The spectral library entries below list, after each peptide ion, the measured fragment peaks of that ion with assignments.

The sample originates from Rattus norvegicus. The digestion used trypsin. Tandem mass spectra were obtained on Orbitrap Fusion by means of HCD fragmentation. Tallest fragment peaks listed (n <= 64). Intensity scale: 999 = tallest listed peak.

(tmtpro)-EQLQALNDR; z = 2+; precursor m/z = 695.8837
<pre>
157.109: 40 = y1-H2O
158.092: 157 = y1-NH3
175.119: 999 = y1
225.123: 33
230.077: 63 = internal ND
230.170: 123
232.177: 32
233.180: 36
242.150: 76 = internal QL
255.109: 41
273.119: 81 = y2-NH3
290.146: 56 = y2
301.570: 46
305.215: 55 = intact tag
313.187: 60 = internal LQA
338.203: 57
343.161: 38 = internal LND
353.182: 57
370.135: 67
370.208: 72 = internal QLQ
387.162: 155 = y3-NH3
402.233: 33
404.189: 62 = y3
406.262: 84 = a1
424.218: 58
434.257: 297 = b1
437.751: 38
517.272: 79 = y4
534.321: 38 = a2
562.316: 419 = b2
571.284: 52 = y5-NH3
588.310: 128 = y5
647.405: 65 = a3
675.399: 207 = b3
692.426: 38
699.341: 62 = y6-NH3
716.368: 87 = y6
775.461: 37 = a4
803.458: 202 = b4
829.449: 73 = y7
874.495: 140 = b5
939.499: 39 = y8-H2O
940.486: 71 = y8-NH3
957.511: 258 = y8
1056.513: 64
1060.524: 32
1061.533: 71
1062.532: 89
1086.554: 38
1158.587: 34
1161.599: 84
1201.590: 34
1212.600: 104
1213.600: 149
1217.620: 69
1218.619: 234
1229.625: 256
1230.624: 520
1233.634: 131
1234.638: 185
1235.644: 578
1236.643: 731
1263.638: 35
1264.640: 40
</pre>
Match probability: 99%

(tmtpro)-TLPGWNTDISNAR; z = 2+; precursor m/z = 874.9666
<pre>
158.092: 74 = y1-NH3
159.092: 78 = imm. W
175.119: 222 = y1
229.130: 39 = y2-NH3
230.170: 126
233.180: 76
246.156: 55 = y2
273.119: 40 = internal SNA
305.214: 215 = intact tag
326.146: 38
343.172: 74 = y3-NH3
362.236: 211
362.272: 44
378.267: 126 = a1
388.251: 160
406.262: 755 = b1
430.205: 45 = y4-NH3
447.231: 112 = y4
451.320: 91
455.204: 67 = internal PGWN
475.320: 57
487.356: 80
488.360: 88
491.351: 135 = a2
501.335: 119 = b2-H2O
515.352: 183
516.354: 232
519.346: 335 = b2
538.241: 43
542.304: 57 = y5-H2O
543.289: 36 = y5-NH3
560.315: 999 = y5
587.427: 71
614.420: 124
615.423: 235
653.268: 46
654.251: 37
658.316: 45 = y6-NH3
671.279: 142 = internal PGWNTD
673.422: 74 = b4
675.342: 76 = y6
691.432: 37
728.506: 52
776.389: 46 = y7
784.362: 57
831.503: 46 = a5
859.500: 52 = b5
890.433: 75 = y8
1076.510: 46 = y9
1133.536: 65 = y10
1212.572: 44 = y11-H2O
1213.561: 53 = y11-NH3
1230.586: 393 = y11
1343.669: 82 = y12
1519.760: 40
1570.764: 57
1571.766: 75
1575.784: 50
1576.777: 66
1587.789: 97
1588.787: 224
1591.792: 56
1592.797: 145
1593.805: 218
</pre>
Match probability: 99%

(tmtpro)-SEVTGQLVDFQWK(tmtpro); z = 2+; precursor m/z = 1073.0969
<pre>
120.081: 98 = imm. F
159.077: 35 = internal TG
159.092: 52 = imm. W
173.150: 39
186.088: 50 = internal GQ
230.171: 293
232.177: 97
233.180: 142
235.108: 70
276.134: 54 = internal FQ
287.135: 103 = internal TGQ
299.171: 40 = internal GQL
301.569: 47
305.215: 345 = intact tag
328.186: 36 = internal LVD
364.252: 83 = a1
374.236: 52
388.288: 132
391.161: 45 = internal DFQ
392.247: 396 = b1
400.219: 53 = internal TGQL
404.283: 62
408.236: 53
450.317: 37
451.320: 886 = y1
477.261: 38
493.295: 228 = a2
503.278: 117 = b2-H2O
510.288: 65
520.286: 51
521.290: 999 = b2
544.297: 35
592.363: 222 = a3
620.358: 585 = b3
637.400: 766 = y2
677.379: 90
683.362: 42
693.411: 47 = a4
703.394: 53 = b4-H2O
721.406: 391 = b4
747.447: 74 = y3-H2O
748.430: 153 = y3-NH3
760.416: 49 = b5-H2O
765.459: 146 = y3
778.428: 207 = b5
795.453: 227
877.486: 34
878.492: 135 = a6
906.486: 808 = b6
912.527: 357 = y4
991.576: 101 = a7
1010.523: 33 = y5-NH3
1019.569: 422 = b7
1027.555: 184 = y5
1118.638: 197 = b8
1126.622: 84 = y6
1215.651: 38 = b9-H2O
1233.666: 271 = b9
1239.709: 80 = y7
1380.728: 69 = b10
1397.751: 34
1424.784: 44 = y9
1508.792: 88 = b11
1985.041: 36
</pre>
Match probability: 99%